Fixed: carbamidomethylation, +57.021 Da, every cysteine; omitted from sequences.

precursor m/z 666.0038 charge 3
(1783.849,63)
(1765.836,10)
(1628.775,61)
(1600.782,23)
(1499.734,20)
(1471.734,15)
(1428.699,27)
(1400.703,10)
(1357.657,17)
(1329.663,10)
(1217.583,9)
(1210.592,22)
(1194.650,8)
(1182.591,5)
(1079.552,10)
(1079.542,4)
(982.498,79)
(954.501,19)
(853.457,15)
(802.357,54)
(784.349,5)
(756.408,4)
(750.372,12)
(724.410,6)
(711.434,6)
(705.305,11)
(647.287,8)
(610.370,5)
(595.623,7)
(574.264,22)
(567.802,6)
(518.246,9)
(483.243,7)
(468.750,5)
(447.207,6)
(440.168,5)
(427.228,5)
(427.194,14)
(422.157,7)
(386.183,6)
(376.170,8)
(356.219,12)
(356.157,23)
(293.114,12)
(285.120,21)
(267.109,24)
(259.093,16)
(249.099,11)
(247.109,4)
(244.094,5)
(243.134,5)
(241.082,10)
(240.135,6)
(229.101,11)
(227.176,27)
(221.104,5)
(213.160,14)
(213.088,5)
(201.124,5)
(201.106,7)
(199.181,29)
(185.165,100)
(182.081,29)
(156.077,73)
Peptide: VIPERKVNEEPMFAAEH - high
PTMs: none; Calculated mass: 1994.9884 Da; Error: +0.6 ppm; Explained intensity: 49%; Bonds covered: 8 of 16; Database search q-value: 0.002; Cleavage: one end was not made by the enzyme; Residues the ladder does not order: V1-I2, P3-E10
Fragment annotation: 156.077 = y1, 185.165 = a2, 201.106 = internal PM-CO, 213.160 = b2, 229.101 = internal PM, 241.082 = internal EE-H2O, 244.094 = internal NE, 259.093 = internal EE, 267.109 = y2-H2O, 285.120 = y2, 356.157 = y3, 376.170 = internal PMF, 427.194 = y4, 447.207 = internal PMFA, 518.246 = internal PMFAA, 574.264 = y5, 610.370 = internal PERKV, 647.287 = internal PMFAAE, 705.305 = y6, 724.410 = internal PERKVN, 784.349 = y7-H2O, 802.357 = y7, 1194.650 = b10, 1765.836 = y15-H2O, 1783.849 = y15

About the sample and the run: The material is from Caenorhabditis elegans. Recorded for this sample: strain: syp-4::ha(ie29); gfp::cosa-1(meIs8); genotype: HA-tagged SYP-4, GFP-tagged COSA-1; material: meiotic nuclei from germline; time: young adult (48 hours after L1); medium: peptone-enriched nematode growth medium with E. coli OP50; treatment: bait: anti-HA antibody (SYP-4::HA); extract: anti-HA immunoprecipitation, in-gel digestion. Cleaved with chymotrypsin.